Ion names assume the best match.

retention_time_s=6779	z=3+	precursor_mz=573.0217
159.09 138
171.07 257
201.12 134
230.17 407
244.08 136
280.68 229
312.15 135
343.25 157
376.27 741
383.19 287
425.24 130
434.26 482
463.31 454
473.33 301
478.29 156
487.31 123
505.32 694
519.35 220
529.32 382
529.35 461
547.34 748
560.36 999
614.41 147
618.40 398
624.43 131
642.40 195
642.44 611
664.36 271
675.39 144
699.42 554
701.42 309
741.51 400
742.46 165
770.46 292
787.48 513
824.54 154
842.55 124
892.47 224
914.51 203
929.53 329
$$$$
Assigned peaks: y1 at 376.27, y2 at 505.32, y3 at 618.40, b1 at 343.25, b3 at 529.35, b4 at 642.44, b5 at 741.51, b6 at 842.55, y2-H2O at 487.31, b4-H2O at 624.43, b6-H2O at 824.54, whole tag at 230.17
Sequences that fit: {"[TMT6plex]-LVSIVTEQLEK[TMT6plex]": "99%"}
Modified residues: a TMT 6/10/11-plex tag on the N-terminus and a TMT 6/10/11-plex tag on K11; Chemical formula: C72[13C]8H139N15[15N]2O23; Backbone bonds with an ion: 8 of 10; Source protein: UDP-N-acetylglucosamine--peptide N-acetylglucosaminyltransferase 110 kDa subunit (sxc, Q7KJA9); Position in protein: 518-528; Organism: Drosophila melanogaster; Order not shown by the fragments: V2-S3, E7-Q8

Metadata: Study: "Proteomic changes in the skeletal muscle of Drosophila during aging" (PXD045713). The biological source of the sample is Drosophila melanogaster. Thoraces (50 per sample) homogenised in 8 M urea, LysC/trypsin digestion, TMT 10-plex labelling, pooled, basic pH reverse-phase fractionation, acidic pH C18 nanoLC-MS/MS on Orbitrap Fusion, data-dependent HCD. Sample conditions: run type: fraction series; strain: w1118; material: thorax (skeletal muscle), male; mixed conditions: age 1 week and 8 weeks; fraction: 3. Digestion enzyme: trypsin. How were the spectra acquired? On Orbitrap Fusion, using HCD.